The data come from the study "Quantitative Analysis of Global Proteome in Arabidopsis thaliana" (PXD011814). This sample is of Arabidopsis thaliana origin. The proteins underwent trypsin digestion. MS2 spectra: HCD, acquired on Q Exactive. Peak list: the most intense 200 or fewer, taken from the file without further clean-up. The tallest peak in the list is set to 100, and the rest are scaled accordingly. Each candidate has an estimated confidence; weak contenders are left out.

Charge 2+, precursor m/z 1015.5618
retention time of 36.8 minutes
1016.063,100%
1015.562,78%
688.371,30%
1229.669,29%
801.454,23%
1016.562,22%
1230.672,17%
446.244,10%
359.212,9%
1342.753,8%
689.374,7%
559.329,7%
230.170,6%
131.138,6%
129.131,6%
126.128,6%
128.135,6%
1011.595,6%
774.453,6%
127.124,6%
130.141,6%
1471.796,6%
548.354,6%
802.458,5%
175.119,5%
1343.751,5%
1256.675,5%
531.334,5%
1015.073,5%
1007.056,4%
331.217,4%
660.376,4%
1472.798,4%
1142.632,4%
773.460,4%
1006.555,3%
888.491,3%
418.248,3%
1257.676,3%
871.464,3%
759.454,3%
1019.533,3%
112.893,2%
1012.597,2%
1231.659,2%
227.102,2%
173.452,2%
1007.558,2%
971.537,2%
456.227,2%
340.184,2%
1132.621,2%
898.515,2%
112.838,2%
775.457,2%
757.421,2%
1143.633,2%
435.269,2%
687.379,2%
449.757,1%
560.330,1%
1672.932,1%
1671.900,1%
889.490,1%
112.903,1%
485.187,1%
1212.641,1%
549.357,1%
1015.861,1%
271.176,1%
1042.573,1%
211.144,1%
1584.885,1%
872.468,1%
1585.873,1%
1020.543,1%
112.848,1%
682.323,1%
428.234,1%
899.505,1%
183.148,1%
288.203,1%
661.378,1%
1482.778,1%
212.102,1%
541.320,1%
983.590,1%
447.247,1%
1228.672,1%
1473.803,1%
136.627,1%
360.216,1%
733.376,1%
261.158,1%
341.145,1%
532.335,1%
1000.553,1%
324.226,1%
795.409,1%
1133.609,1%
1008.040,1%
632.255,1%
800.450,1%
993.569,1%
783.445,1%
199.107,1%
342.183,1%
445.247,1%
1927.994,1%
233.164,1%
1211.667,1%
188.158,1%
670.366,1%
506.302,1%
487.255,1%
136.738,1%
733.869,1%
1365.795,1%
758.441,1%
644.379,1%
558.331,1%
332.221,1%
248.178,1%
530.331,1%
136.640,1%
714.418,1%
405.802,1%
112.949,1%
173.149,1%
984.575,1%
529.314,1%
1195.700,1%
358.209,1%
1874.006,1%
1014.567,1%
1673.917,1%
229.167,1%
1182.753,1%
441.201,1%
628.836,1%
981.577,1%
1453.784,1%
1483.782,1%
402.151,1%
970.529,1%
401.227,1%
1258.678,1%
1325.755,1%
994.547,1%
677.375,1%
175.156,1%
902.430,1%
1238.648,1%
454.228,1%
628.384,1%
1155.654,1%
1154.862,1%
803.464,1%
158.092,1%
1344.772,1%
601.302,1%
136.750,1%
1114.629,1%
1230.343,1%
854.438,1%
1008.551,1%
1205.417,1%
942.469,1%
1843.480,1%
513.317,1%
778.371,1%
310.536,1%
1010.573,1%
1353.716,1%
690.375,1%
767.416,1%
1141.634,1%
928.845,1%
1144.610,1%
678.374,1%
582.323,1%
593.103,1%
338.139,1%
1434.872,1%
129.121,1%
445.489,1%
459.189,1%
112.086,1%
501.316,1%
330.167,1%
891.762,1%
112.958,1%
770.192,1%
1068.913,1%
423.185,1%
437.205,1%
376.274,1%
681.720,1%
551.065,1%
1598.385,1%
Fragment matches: 175.12: y1 +R, 288.20: y2 +L, 435.27: y3 +F, 548.35: y4 +L, 774.45: y6 +PE, 888.49: y7 +N, 1019.53: y8 +M, 1132.62: y9 +L, 1229.67: y10 +P, 1342.75: y11 +L, 1471.80: y12 +E, 1584.89: y13 +I, 1671.90: y14 +S, 359.21: b1 +[TMT6plex]-E, 446.24: b2 +S, 559.33: b3 +I, 688.37: b4 +E, 801.45: b5 +L, 898.52: b6 +P, 1011.60: b7 +L, 1142.63: b8 +M, 1256.68: b9 +N, 1353.72: b10 +P, 1482.78: b11 +E, 158.09: y1-NH3, 271.18: y2-NH3, 660.38: y5-NH3, 757.42: y6-NH3, 871.46: y7-NH3, 1211.67: y10-H2O, 1212.64: y10-NH3, 1453.78: y12-H2O, 428.23: b2-H2O, 541.32: b3-H2O, 670.37: b4-H2O, 783.45: b5-H2O, 331.22: a1, 418.25: a2, 531.33: a3, 773.46: a5, 983.59: a7, 1228.67: a9, 1006.56: parent-H2O^2, 1015.56: parent^2, 183.15: internal LP-CO, 199.11: internal PE-CO, 211.14: internal LP, 212.10: internal NP, 227.10: internal PE, 233.16: internal LF-CO, 261.16: internal LF, 324.23: internal LPL, 330.17: internal SIE, 340.18: internal ELP, 341.15: internal NPE, 342.18: internal PLM, 454.23: internal NPEL, 456.23: internal PLMN, 487.26: internal PELF, 682.32: internal PLMNPE, 112.09: imm R-NH3, 230.17: intact tag, 126.13: reporter, 127.12: reporter, 128.14: reporter, 129.13: reporter, 130.14: reporter, 131.14: reporter, 332.22: a1 M+1, 360.22: b1 M+1, 447.25: b2 M+1, 532.34: a3 M+1, 549.36: y4 M+1, 560.33: b3 M+1, 661.38: y5-NH3 M+1, 689.37: b4 M+1, 690.38: b4 M+2, 775.46: y6 M+1, 802.46: b5 M+1, 803.46: b5 M+2, 872.47: y7-NH3 M+1, 889.49: y7 M+1, 1007.06: parent-H2O^2 M+1, 1007.56: parent-H2O^2 M+2, 1012.60: b7 M+1, 1016.06: parent^2 M+1, 1016.56: parent^2 M+2, 1020.54: y8 M+1, 1143.63: b8 M+1, 1230.67: y10 M+1, 1257.68: b9 M+1, 1258.68: b9 M+2, 1343.75: y11 M+1, 1472.80: y12 M+1, 1473.80: y12 M+2, 1483.78: b11 M+1
Ranked matches:
1. [TMT6plex]-ESIELPLMNPELFLR [0.99]
Monoisotopic mass: 2029.1121 Da; Intensity explained: 88%; Backbone bonds with an ion: 14 of 14; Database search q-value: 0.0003; Order not fixed by the main ion series: none